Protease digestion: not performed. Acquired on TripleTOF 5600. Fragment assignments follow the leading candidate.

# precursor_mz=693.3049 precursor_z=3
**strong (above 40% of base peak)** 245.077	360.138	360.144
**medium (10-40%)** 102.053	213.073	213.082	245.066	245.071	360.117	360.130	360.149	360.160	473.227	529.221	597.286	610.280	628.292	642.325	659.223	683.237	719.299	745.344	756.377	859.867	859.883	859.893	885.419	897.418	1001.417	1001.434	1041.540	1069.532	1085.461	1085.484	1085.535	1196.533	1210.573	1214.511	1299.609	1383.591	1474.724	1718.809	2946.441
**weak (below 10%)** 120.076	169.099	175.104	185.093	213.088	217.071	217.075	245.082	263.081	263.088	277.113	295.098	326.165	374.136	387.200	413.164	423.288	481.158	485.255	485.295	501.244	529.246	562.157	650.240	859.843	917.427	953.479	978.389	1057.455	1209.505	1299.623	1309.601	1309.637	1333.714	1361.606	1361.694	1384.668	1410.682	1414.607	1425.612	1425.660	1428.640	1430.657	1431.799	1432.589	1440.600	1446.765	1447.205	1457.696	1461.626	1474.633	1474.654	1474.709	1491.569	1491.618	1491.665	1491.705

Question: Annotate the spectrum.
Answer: 263.088 = y2, 360.138 = y3, 473.227 = y4, 1001.434 = y8, 501.244 = y8++, 1428.640 = y12, 917.427 = y15++, 245.077 = b2, 650.240 = b5, 978.389 = b8, 1491.618 = b12, 1718.809 = b14, 859.883 = b14++, 1210.573 = y10-H2O, 1410.682 = y12-H2O, 374.136 = b3-H2O, 1474.633 = b12-NH3, 217.075 = a2, 529.246 = internal REEN, 102.053 = E immonium

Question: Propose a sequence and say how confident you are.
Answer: DEFEEAEQVREENLPDE [secure]

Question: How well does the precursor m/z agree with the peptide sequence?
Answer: Calculation gives m/z 693.2993, hence an error of +8.1 ppm.